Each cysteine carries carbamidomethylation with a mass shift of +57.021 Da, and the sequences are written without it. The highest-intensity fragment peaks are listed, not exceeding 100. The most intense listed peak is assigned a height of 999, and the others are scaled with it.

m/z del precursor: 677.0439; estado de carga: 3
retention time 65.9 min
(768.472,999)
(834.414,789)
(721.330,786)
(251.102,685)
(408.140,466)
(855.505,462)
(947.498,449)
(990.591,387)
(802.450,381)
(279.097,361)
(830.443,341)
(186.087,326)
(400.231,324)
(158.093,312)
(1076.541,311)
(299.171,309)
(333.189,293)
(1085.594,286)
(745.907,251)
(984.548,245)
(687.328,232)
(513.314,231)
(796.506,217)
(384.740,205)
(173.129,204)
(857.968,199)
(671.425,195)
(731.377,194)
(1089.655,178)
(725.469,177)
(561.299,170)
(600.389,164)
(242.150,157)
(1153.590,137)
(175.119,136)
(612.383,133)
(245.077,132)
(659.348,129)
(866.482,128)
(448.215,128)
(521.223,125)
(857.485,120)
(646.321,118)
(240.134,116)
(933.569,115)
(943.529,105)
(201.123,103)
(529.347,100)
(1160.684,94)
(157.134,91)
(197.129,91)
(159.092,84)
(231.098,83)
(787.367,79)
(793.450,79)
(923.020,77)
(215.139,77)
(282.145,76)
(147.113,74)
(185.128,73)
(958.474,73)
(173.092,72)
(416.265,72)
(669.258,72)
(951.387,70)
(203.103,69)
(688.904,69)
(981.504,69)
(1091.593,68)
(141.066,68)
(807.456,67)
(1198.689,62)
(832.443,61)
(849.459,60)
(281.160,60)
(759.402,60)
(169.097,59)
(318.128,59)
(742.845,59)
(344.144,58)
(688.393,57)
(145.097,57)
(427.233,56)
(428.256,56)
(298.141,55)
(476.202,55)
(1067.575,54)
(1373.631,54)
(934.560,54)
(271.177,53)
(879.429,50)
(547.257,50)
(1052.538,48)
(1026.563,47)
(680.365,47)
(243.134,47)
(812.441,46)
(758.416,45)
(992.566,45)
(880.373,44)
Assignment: ALKEASMVITESPAALQLR via the M+1 peak 0.90
Molecular formula: C88H154N24O28S
Calculated monoisotopic mass: 2027.1085 Da
Intensity explained: 30%
Order taken from the database: A1-L2, K3-A5, S6-M7, Q17-L18
Marked peaks: a2 (157.134), y1-NH3 (158.093), y1 (175.119), b2 (185.128), internal-PAA (240.134), y2-NH3 (271.177), internal-TES (318.128), y7++ (384.740), y3 (416.265), y8++ (428.256), y4 (529.347), y5 (600.389), y6 (671.425), b7 (731.377), y14++ (758.416), y7 (768.472), a8 (802.450), b8-H2O (812.441), b8 (830.443), y8 (855.505), b9 (943.529), y9 (984.548), b10-H2O (1026.563), y10 (1085.594), y11 (1198.689)

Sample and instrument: The sample is from Homo sapiens. Fragmented using HCD.